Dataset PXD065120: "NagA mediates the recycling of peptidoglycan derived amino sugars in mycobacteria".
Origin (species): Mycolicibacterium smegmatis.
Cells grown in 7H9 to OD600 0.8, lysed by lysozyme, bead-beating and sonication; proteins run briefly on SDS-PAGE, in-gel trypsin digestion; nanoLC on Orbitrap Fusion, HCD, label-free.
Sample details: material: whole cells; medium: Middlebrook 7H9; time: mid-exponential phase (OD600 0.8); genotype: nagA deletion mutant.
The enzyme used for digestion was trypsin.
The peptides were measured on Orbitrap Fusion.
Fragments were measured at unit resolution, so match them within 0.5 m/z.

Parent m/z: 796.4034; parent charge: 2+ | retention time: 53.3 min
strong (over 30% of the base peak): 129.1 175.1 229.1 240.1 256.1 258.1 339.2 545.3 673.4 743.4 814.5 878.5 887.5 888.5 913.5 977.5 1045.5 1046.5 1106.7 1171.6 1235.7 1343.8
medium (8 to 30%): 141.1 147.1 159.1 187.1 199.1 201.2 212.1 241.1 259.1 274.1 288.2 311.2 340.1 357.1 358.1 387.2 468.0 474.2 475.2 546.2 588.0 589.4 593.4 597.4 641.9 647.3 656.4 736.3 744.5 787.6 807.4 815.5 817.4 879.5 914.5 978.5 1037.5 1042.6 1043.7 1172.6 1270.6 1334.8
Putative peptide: EQVEEVAAM[+15.9949]TTLVR 99%
Mods: oxidation on M9; Calculated mass: 1590.7923 Da; Intensity explained: 36%; Backbone bonds with an ion: 11 of 13; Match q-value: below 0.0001; From protein: Ferritin BfrB (bfrB, A0R647)
What each peak is:
| m/z | ion |
|---|---|
| 175.1 | y1 |
| 240.1 | b2-H2O |
| 256.1 | y2-H2O |
| 258.1 | b2 |
| 274.1 | y2 |
| 339.2 | b3-H2O |
| 357.1 | b3 |
| 387.2 | y3 |
| 589.4 | y5 |
| 597.4 | b5-H2O |
| 736.3 | y6 |
| 787.6 | precursor-H2O++ |
| 807.4 | y7 |
| 878.5 | y8 |
| 879.5 | y8 13C |
| 977.5 | y9 |
| 978.5 | y9 13C |
| 1106.7 | y10 |
| 1235.7 | y11 |
| 1334.8 | y12 |